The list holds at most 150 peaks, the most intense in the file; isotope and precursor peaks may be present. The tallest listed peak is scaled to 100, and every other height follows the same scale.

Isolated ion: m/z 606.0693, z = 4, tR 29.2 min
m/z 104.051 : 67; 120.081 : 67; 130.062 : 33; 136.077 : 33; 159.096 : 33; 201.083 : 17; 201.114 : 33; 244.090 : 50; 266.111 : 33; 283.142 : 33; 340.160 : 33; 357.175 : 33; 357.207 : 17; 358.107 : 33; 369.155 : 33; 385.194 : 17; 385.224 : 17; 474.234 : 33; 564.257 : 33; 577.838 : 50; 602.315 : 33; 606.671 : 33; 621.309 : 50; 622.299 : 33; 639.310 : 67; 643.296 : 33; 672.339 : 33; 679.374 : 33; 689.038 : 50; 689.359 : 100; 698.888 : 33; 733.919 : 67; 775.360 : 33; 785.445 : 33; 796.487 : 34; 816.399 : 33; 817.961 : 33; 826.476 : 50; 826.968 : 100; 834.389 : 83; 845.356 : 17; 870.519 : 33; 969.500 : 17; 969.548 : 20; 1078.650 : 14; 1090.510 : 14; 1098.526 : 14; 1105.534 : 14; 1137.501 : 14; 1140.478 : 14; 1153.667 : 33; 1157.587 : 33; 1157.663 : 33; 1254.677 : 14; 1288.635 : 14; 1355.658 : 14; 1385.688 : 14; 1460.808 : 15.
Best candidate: QDLPNAMNAAEITEKLGLHSIR
Estimated confidence: 0.90
Modified residues: none
Calculated mass: 2420.2482 Da
Error: -0.0 ppm
Share of listed intensity explained: 28%
Cleavages seen: 6 of 21
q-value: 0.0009
Residues whose order the peaks leave open: Q1-D2, P4-A6, N8-A9, A10-I12, T13-R22
Fragment assignments:
1153.667 → y10
385.224 → y10^3
733.919 → y13^2
826.476 → y15^2
689.038 → y19^3
244.090 → b2
357.175 → b3
639.310 → b6
817.961 → y15-NH3^2
621.309 → b6-H2O
1137.501 → b11-H2O
283.142 → internal PNA
104.051 → immonium M

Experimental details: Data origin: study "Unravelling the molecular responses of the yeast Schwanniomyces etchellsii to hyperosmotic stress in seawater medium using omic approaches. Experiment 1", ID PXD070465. The sample: organism: Schwanniomyces etchellsii; strain: CECT 11406; material: yeast cells. Digest: trypsin. Tandem mass spectra were obtained on TripleTOF 6600+.